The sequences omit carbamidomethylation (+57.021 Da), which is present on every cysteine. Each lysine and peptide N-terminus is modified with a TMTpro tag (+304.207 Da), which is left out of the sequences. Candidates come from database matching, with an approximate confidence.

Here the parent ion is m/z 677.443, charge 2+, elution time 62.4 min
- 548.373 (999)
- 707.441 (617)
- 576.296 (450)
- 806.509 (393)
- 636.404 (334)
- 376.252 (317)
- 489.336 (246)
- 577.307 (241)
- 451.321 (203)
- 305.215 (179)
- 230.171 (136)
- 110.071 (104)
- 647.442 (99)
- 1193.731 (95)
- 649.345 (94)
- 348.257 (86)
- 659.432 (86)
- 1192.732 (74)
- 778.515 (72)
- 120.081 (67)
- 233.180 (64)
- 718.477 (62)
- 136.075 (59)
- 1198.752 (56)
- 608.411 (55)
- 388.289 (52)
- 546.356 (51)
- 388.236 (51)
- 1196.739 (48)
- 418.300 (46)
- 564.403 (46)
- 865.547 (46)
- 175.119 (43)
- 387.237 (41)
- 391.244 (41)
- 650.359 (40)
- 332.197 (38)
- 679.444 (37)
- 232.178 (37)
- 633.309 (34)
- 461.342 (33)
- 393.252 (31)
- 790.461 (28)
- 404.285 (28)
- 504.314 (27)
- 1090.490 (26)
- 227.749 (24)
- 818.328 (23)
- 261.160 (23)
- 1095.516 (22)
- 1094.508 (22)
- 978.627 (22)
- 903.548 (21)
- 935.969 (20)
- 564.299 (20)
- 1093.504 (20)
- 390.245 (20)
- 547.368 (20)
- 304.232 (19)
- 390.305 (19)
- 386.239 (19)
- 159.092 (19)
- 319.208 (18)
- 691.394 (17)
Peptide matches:
1) ALFAVPK	99%
PTMs: only the fixed ones
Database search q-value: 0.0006
Source protein: Cleavage and polyadenylation specificity factor subunit 5 (NUDT21, O43809)
Organism: Homo sapiens
Order not fixed by the main ion series: none
Interpreted peaks:
120.081	immonium F
261.160	internal LF
305.215	tag ion
332.197	internal LFA
348.257	a1
376.252	b1
451.321	y1
461.342	a2
489.336	b2
548.373	y2
608.411	a3
636.404	b3
647.442	y3
679.444	a4
707.441	b4
718.477	y4
778.515	a5
806.509	b5
865.547	y5
978.627	y6

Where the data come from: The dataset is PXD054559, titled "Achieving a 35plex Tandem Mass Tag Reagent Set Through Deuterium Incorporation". The specimen is from Homo sapiens. Recorded for this sample: material: cells. Protein digestion was performed with trypsin. The data were collected using HCD fragmentation.